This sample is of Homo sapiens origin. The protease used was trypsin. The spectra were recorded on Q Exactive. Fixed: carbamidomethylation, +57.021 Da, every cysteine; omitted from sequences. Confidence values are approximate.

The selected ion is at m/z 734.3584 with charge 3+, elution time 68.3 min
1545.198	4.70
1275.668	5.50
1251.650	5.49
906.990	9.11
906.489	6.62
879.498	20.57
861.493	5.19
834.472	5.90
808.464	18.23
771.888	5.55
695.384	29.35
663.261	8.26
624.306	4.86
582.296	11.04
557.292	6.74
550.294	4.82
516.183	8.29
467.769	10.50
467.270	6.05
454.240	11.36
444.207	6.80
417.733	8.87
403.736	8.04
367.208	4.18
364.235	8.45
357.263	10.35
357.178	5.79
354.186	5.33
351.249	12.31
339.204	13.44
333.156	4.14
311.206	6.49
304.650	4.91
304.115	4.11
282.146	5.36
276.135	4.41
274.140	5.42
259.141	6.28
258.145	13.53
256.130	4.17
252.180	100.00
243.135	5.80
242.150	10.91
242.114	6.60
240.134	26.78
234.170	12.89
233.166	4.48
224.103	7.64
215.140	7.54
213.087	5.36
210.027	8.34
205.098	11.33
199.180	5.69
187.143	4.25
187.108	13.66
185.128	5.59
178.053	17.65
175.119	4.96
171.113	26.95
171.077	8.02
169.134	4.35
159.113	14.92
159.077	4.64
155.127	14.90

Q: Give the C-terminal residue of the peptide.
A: K, lysine.

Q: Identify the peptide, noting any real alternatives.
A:
  AVSVSTDPSGCNFAILQSDPK(+8.01) - 99%

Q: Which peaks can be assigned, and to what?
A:
ion	m/z
y1	155.127
internal VS-CO	159.113
b2	171.113
internal AI	185.128
internal VS	187.108
internal DP	213.087
internal PSG-H2O	224.103
y2-H2O	234.170
b3-H2O	240.134
internal PSG	242.114
internal LQ	242.150
y2	252.180
internal SVS-H2O	256.130
b3	258.145
internal SVS	274.140
internal STD	304.115
internal NFA	333.156
b4-H2O	339.204
y3	367.208
internal LQSD	444.207
y4	454.240
y5	582.296
internal PSGCNF	663.261
y6	695.384
y7	808.464
y8-H2O	861.493
y8	879.498